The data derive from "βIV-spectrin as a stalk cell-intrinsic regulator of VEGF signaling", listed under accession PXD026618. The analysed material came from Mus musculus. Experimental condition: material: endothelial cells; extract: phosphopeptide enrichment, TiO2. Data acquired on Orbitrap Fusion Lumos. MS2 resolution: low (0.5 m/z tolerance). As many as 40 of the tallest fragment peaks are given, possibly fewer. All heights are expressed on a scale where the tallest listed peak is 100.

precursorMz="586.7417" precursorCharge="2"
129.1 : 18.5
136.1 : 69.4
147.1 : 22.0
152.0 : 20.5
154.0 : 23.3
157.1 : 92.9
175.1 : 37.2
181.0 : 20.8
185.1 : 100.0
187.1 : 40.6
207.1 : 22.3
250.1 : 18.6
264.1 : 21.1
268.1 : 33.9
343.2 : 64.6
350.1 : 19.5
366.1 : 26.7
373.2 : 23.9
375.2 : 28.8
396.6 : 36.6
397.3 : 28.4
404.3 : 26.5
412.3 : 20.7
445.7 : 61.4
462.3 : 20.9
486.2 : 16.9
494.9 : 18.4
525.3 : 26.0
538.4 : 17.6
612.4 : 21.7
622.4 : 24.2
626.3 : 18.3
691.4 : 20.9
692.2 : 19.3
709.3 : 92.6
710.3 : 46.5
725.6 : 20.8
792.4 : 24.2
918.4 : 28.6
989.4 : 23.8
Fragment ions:
y1: 175.1
y3: 343.2
y6: 710.3
y7++: 404.3
y8++: 494.9
b2: 185.1
b3: 366.1
y4-H3PO4: 412.3
y5-H3PO4: 525.3
y6-H3PO4: 612.4
y7-H3PO4: 709.3
y8-H3PO4++: 445.7
b3-H3PO4: 268.1
a2: 157.1
Peptide matches: {"SPT[Phospho]PSLS[Phospho]PAR": "very strong, 98%"}
Bonds covered: 5 of 9 | Protein's organism: Mus musculus